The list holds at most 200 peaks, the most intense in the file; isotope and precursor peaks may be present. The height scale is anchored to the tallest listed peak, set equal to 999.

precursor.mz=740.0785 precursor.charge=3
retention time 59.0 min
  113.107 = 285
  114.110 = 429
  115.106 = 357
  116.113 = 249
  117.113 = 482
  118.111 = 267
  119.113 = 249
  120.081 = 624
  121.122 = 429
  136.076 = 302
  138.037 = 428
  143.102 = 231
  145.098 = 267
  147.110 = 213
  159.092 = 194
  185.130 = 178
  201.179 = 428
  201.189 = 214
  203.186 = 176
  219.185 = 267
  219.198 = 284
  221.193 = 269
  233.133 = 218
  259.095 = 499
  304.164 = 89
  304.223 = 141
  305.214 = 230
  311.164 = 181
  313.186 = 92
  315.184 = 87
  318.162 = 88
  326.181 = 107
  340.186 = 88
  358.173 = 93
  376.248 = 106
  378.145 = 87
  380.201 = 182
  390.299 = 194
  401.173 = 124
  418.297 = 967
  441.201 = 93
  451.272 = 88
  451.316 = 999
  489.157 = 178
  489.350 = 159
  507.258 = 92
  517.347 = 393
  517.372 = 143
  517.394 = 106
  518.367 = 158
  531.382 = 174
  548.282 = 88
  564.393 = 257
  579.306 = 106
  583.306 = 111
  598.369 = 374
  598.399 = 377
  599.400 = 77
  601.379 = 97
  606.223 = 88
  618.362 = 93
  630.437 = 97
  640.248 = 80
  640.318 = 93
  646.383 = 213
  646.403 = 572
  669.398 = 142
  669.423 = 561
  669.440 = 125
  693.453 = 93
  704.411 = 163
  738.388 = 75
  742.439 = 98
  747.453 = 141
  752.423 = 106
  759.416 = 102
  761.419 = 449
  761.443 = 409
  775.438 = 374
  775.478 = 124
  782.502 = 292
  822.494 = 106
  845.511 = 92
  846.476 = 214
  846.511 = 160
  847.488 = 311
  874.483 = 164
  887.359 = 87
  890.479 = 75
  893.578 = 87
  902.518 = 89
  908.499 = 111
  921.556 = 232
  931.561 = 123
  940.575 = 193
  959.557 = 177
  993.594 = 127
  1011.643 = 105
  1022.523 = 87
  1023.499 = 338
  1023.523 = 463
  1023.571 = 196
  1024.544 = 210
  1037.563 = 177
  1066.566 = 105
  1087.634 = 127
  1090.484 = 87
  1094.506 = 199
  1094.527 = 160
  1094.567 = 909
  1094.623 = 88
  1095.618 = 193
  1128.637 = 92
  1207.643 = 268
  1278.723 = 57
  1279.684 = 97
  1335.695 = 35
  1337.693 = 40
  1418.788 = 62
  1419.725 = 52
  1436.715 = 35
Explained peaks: 451.32 (y1), 669.42 (y3), 782.50 (y4), 940.58 (y6), 598.37 (y9++), 418.30 (b1), 517.37 (b2), 646.40 (b3), 761.44 (b4), 908.50 (b5), 1023.52 (b6), 1094.57 (b7), 1207.64 (b8), 1335.70 (b10), 993.59 (y7-H2O), 890.48 (b5-H2O), 390.30 (a1), 1066.57 (a7), 313.19 (ALAG internal), 305.21 (intact tag), 113.11 (reporter ion), 114.11 (reporter ion), 115.11 (reporter ion), 116.11 (reporter ion), 117.11 (reporter ion), 118.11 (reporter ion), 119.11 (reporter ion), 121.12 (reporter ion)
Candidate: (itraq8)-LVEDFDALAGTIAFK(itraq8) - almost certain, 99%
Chemical formula: C89[13C]14H164N22[15N]2O29; Error: -16.7 ppm; Intensity explained: 39%; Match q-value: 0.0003; Measured neutral mass: 2217.214 Da

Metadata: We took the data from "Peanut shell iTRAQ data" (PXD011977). The biological material was derived from Arachis hypogaea. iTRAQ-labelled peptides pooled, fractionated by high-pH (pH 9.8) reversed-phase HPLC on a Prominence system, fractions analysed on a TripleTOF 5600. Recorded for this sample: run type: fraction series; material: shell; extract: high-pH reversed-phase peptide fraction; itraq channels: mixed treatment conditions. The protease here was trypsin. Instrument = TripleTOF 5600.